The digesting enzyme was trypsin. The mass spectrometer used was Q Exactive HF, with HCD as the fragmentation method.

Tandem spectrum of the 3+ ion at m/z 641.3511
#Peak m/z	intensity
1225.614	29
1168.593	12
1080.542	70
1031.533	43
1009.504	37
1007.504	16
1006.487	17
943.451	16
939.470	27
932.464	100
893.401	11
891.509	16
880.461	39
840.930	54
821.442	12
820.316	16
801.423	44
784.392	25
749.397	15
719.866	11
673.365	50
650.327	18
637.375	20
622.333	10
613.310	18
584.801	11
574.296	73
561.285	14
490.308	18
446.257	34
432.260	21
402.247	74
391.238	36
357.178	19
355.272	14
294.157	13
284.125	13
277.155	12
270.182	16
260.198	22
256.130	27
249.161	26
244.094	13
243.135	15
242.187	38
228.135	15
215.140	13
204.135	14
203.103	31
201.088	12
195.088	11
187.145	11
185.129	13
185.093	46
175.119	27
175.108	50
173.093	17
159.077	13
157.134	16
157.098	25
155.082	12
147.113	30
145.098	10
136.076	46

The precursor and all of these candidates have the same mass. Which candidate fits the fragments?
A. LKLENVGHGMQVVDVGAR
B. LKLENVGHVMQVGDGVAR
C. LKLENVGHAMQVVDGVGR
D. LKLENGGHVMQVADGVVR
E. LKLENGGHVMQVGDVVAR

LKLENVGHVMQVGDGVAR, choice B. Matched b and y ions by option: 14 for A, 18 for B, 13 for C, 6 for D and 6 for E.

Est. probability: 99%
Marked peaks:
int VG 157.098
y_1 175.119
int GH 195.088
int LE-CO 215.140
int QV 228.135
b_2 242.187
int LE 243.135
int EN 244.094
int VGH 294.157
b_3 355.272
int LEN 357.178
y_4 402.247
b_8(2+) 446.257
y_6 574.296
y_11(2+) 584.801
y_12(2+) 613.310
y_7 673.365
y_14(2+) 719.866
y_15(2+) 784.392
y_8 801.423
y_16(2+) 840.930
b_8 891.509
y_9 932.464
y_10 1031.533
y_11 1168.593
y_12 1225.614